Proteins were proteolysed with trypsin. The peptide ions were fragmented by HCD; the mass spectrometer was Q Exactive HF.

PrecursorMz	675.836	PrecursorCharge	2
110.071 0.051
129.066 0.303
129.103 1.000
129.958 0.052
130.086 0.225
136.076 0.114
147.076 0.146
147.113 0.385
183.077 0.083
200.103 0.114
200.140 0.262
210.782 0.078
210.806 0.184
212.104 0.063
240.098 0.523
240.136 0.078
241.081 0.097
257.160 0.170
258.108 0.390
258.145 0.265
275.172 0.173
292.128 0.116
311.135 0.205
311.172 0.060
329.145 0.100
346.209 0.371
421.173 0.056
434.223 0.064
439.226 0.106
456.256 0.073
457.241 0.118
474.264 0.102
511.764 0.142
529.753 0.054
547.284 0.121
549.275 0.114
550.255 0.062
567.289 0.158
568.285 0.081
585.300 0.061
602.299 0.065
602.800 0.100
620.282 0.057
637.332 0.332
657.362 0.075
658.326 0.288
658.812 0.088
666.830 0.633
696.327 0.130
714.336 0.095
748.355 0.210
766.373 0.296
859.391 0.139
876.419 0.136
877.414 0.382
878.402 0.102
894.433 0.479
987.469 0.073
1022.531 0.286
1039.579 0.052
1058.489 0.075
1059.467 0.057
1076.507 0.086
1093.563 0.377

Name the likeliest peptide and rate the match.
EQAKQEYQAQK, 0.99

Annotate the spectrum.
{"129.103": "y1-H2O+", "130.086": "y1-NH3+", "136.076": "Imm-Y", "147.113": "y1+", "200.103": "int QA", "200.140": "int AK", "240.098": "b2-H2O+", "241.081": "b2-NH3+", "257.160": "y2-H2O+", "258.108": "b2+", "258.145": "y2-NH3+", "275.172": "y2+", "292.128": "int YQ", "311.135": "b3-H2O+", "329.145": "b3+", "346.209": "y3+", "421.173": "int QEY", "439.226": "b4-H2O+", "456.256": "y4-H2O+", "457.241": "b4+", "474.264": "y4+", "511.764": "y8++", "529.753": "b9-H2O++", "547.284": "y9++", "567.289": "b5-H2O+", "585.300": "b5+", "602.800": "y10-NH3++", "637.332": "y5+", "666.830": "precursor-H2O++", "696.327": "b6-H2O+", "714.336": "b6+", "748.355": "y6-H2O+", "766.373": "y6+", "859.391": "b7-H2O+", "876.419": "y7-H2O+", "877.414": "b7+", "894.433": "y7+", "1022.531": "y8+", "1058.489": "b9-H2O+", "1059.467": "b9-NH3+", "1076.507": "b9+", "1093.563": "y9+"}

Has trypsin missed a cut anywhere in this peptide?
1, located after K4.

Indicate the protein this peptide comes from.
Small ribosomal subunit protein mS27 (MRPS27, Q92552), residues 398 to 408.

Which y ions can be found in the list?
y1, y2, y3, y4, y5, y6, y7, y8 and y9.